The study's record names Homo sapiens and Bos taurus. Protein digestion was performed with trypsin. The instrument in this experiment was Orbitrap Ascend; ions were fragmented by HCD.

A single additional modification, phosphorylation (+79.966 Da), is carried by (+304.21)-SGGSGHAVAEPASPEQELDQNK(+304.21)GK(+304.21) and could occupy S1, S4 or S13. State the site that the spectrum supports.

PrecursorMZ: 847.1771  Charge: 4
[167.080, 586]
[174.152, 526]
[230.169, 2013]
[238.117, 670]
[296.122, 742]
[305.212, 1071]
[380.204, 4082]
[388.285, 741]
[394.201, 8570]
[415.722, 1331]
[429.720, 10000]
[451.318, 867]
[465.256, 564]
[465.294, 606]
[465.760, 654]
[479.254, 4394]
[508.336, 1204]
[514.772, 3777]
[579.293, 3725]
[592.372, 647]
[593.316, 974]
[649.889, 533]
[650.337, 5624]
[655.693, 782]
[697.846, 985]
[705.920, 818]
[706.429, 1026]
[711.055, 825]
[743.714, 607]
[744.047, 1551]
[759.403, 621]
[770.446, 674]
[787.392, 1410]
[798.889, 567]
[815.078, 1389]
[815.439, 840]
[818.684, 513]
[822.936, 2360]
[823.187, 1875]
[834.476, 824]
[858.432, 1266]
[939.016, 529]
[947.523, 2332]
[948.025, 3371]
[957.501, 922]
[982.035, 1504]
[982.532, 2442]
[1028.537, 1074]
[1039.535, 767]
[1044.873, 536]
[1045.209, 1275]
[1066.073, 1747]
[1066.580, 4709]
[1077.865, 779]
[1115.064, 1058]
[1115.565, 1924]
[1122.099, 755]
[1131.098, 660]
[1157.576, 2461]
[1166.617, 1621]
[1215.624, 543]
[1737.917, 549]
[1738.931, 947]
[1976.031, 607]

It is S13, and not S4, that fits b(6)^2 at 394.201, b(7)^2 at 429.720 and b(5) at 650.337. Modification at S13 explains b(6)^2 at 394.201, b(7)^2 at 429.720 and b(5) at 650.337; modification at S1 does not. Result: site S13, (+304.21)-SGGSGHAVAEPAS(+79.97)PEQELDQNK(+304.21)GK(+304.21).

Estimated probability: 99%
Peak identities: 305.21 (whole tag) | 394.20 (b(6)^2) | 429.72 (b(7)^2) | 451.32 (y(1)) | 479.25 (b(8)^2) | 508.34 (y(2)) | 514.77 (b(9)^2) | 579.29 (b(10)^2) | 593.32 (b(4)) | 650.34 (b(5)) | 697.85 (b(13)-H3PO4^2) | 705.92 (y(7)^2) | 743.71 (y(14)^3) | 744.05 (y(14)^3+i) | 759.40 (a(6)) | 770.45 (y(8)^2) | 787.39 (b(6)) | 834.48 (y(9)^2) | 858.43 (b(7)) | 939.02 (y(11)-NH3^2) | 947.52 (y(11)^2) | 948.03 (y(11)^2+i) | 957.50 (b(8)) | 982.04 (y(12)-H3PO4^2) | 982.53 (y(12)-H3PO4^2+i) | 1028.54 (b(9)) | 1066.07 (y(14)-H3PO4^2) | 1115.06 (y(14)^2) | 1115.57 (y(14)^2+i) | 1157.58 (b(10))